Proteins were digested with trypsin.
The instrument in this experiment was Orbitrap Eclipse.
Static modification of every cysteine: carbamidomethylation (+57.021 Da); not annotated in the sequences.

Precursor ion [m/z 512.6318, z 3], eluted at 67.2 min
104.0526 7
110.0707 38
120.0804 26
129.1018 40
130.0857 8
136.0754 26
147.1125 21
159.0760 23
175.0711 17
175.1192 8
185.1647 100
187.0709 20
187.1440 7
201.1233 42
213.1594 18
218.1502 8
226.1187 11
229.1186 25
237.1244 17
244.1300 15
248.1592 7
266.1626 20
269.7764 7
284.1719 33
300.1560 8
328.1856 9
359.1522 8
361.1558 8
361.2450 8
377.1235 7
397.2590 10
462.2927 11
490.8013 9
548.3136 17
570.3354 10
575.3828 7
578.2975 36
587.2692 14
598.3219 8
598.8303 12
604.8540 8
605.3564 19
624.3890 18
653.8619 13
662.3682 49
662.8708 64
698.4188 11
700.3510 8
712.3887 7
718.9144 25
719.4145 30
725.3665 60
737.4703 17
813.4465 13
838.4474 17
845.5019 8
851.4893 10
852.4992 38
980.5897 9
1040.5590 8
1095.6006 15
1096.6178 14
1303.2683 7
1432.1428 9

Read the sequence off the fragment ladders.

The precursor sits at m/z 512.6318 with charge 3+, so the neutral mass is 1534.874 Da.

y series, read from the C-terminus, beginning at water plus a proton (19.018):
y1 147.1125: +128.0947 = K
y2 284.1719: +137.0594 = H
y3 397.2590: +113.0871 = L/I
y5 624.3890: +227.1300 = a gap that fits A + R, or L/I + N, or Q + V (order open)
y6 737.4703: +113.0813 = L/I
y7 852.4992: +115.0289 = D
y8 980.5897: +128.0905 = K
y9 1095.6006: +115.0109 = D
Beyond the last y ion, up to the whole peptide (MH+): 440.28 = a gap that this step does not resolve

Here is the b series, read from the N-terminus and starting from a proton (1.007):
b2 213.1594: +212.1521 = a gap that fits L/I + V (order open)
b3 328.1856: +115.0262 = D

Given the precursor mass, the b ion at 328.1856 and the y ion at 1095.6006 break bonds that are 113.10 apart: L/I

These steps get as far as [gap 212.1521]DLDKDL[gap 227.1300]LHK, leaving the gaps open. I and L are not distinguished.

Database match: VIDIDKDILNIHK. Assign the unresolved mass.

The gap of 212.1521 is VI, calculated 212.152.
The gap of 227.1300 is LN, calculated 227.127.
Calculated mass 1534.872 Da; observed 1534.874 Da.

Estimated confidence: 0.99
Ions assigned: 110.0707: imm(H) | 129.1018: y1-H2O | 130.0857: y1-NH3 | 147.1125: y1 | 185.1647: a2 | 213.1594: b2 | 266.1626: y2-H2O | 284.1719: y2 | 328.1856: b3 | 397.2590: y3 | 490.8013: y8++ | 548.3136: y9++ | 604.8540: y10++ | 624.3890: y5 | 653.8619: y11-NH3++ | 662.3682: y11++ | 662.8708: y11++ 13C | 718.9144: y12++ | 719.4145: y12++ 13C | 737.4703: y6 | 852.4992: y7 | 980.5897: y8 | 1095.6006: y9